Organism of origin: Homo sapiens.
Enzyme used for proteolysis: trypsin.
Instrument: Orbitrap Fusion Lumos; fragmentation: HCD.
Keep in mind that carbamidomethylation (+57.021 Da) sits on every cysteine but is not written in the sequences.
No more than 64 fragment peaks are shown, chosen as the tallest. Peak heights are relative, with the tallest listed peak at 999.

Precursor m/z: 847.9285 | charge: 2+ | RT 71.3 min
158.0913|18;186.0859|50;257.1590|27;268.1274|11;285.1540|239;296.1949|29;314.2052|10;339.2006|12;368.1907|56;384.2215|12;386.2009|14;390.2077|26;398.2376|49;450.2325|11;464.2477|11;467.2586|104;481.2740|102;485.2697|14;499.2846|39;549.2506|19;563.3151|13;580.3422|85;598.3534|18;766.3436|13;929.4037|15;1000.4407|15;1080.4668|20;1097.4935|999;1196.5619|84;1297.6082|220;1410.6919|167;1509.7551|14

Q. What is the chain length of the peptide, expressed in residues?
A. 15 residues long.

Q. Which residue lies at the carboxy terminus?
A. Residue: arginine (R).

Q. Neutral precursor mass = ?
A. Mass (neutral) 1693.842 Da, computed as (m/z − 1.00728) × 2.

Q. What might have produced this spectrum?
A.
  NAVITVPAYFNDSQR (0.99)

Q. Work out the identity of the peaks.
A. a2 at 158.0913; b2 at 186.0859; a3 at 257.1590; b3-NH3 at 268.1274; b3 at 285.1540; int. VIT-H2O at 296.1949; int. VIT at 314.2052; y3 at 390.2077; b4 at 398.2376; b5-H2O at 481.2740; b5 at 499.2846; y9++ at 549.2506; b6-H2O at 580.3422; b6 at 598.3534; y6 at 766.3436; y7 at 929.4037; y8 at 1000.4407; y9-NH3 at 1080.4668; y9 at 1097.4935; y10 at 1196.5619; y11 at 1297.6082; y12 at 1410.6919; y13 at 1509.7551

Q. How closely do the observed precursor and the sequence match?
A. From the calculated m/z, 847.9285, an error of 0.0 ppm follows.

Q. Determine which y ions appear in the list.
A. y3, y6, y7, y8, y9, y10, y11, y12 and y13.